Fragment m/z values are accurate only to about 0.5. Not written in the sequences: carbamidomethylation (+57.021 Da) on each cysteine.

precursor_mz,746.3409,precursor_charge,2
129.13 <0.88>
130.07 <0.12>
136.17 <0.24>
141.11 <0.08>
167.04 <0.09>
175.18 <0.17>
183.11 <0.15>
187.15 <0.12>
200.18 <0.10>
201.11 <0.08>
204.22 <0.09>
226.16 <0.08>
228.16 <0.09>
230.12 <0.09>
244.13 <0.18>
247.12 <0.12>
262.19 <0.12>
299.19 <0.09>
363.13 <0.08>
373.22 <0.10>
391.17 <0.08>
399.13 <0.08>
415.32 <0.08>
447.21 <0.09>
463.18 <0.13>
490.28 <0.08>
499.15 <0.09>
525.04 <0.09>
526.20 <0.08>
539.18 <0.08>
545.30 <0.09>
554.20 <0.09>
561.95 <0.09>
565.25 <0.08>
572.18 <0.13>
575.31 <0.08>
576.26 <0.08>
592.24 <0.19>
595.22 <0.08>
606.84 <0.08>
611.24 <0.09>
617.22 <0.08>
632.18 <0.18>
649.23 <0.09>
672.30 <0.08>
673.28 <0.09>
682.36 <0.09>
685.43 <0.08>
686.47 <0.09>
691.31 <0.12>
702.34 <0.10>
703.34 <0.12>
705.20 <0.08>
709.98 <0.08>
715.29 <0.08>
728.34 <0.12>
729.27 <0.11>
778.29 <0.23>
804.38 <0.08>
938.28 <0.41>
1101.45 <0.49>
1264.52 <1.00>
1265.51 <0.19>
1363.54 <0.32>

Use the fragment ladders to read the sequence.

Given a precursor m/z of 746.3409 and a charge of 2+, the neutral mass equals 1490.667 Da.

Take water plus a proton (19.018) as the start and read the y series from the C-terminus:
y1 175.18: +156.16 = R
y3 463.18: +288.00 = a gap that could be C(+57.02) + K/Q
y4 592.24: +129.06 = E
y5 691.31: +99.07 = V
y6 778.29: +86.98 = S
y7 938.28: +159.99 = C(+57.02)
y8 1101.45: +163.17 = Y
y9 1264.52: +163.07 = Y
y10 1363.54: +99.02 = V
Step from the last y ion to MH+: 128.13 = K/Q

b ions, from the N-terminus, starting at a proton (1.007):
b2 228.16: +227.15 = a gap that could be A + R, or K/Q + V, or L/I + N
b3 391.17: +163.01 = Y
b4 554.20: +163.03 = Y

That gives (K/Q)VYYCSVE{288.00}R; these steps do not settle the rest.

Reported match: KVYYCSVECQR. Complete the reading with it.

C[+57.0215]Q accounts for the 288.00 gap (calc. 288.089).
Peptide mass: 1490.665 Da (calculated).

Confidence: 0.99
Ions assigned: 136.17 = imm. Y; 175.18 = y1; 200.18 = a2; 228.16 = b2; 363.13 = a3; 373.22 = b3-H2O; 391.17 = b3; 463.18 = y3; 554.20 = b4; 575.31 = y4-NH3; 592.24 = y4; 595.22 = b9²⁺; 673.28 = y5-H2O or y10-H2O²⁺; 682.36 = y10²⁺; 691.31 = y5; 778.29 = y6; 938.28 = y7; 1101.45 = y8; 1264.52 = y9; 1265.51 = y9 iso1; 1363.54 = y10